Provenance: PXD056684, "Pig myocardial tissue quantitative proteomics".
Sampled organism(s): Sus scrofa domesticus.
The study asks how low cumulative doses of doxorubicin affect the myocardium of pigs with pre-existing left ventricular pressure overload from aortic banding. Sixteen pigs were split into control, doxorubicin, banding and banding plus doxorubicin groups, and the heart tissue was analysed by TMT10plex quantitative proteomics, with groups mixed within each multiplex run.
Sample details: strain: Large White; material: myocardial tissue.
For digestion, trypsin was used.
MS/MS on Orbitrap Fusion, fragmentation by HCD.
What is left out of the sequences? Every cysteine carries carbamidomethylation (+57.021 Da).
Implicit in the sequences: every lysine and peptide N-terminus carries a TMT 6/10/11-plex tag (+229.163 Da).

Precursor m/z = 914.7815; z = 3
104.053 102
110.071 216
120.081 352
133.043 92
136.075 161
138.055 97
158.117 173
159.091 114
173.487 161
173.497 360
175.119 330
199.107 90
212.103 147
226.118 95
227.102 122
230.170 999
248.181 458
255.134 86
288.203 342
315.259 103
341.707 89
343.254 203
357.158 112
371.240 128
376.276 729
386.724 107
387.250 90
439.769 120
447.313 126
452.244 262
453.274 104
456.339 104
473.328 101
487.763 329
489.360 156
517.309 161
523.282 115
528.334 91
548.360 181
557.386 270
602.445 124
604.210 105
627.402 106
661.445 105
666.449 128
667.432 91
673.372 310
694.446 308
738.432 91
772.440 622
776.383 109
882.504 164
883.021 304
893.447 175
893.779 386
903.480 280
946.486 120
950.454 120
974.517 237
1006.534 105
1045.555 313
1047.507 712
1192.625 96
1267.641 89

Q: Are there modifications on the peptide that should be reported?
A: No modification to report.

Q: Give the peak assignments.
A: 175.119 -> y1; 288.203 -> y2; 517.309 -> y5; 776.383 -> y8; 950.454 -> y10; 1047.507 -> y11; 673.372 -> b5; 772.440 -> b6; 903.480 -> b7; 974.517 -> b8; 1045.555 -> b9; 1192.625 -> b10; 104.053 -> M immonium; 120.081 -> F immonium; 133.043 -> C(cam) immonium; 230.170 -> intact tag

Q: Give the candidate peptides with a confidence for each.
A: {"VASGEVMAAFCLTEPSSGSDAASIR": 0.99}

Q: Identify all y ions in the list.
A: y1, y2, y5, y8, y10 and y11.

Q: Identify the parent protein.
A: Very long-chain specific acyl-CoA dehydrogenase, mitochondrial (ACADVL, A0A0B8RTA8), residues 202 to 226.

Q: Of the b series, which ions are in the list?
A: b5, b6, b7, b8, b9 and b10.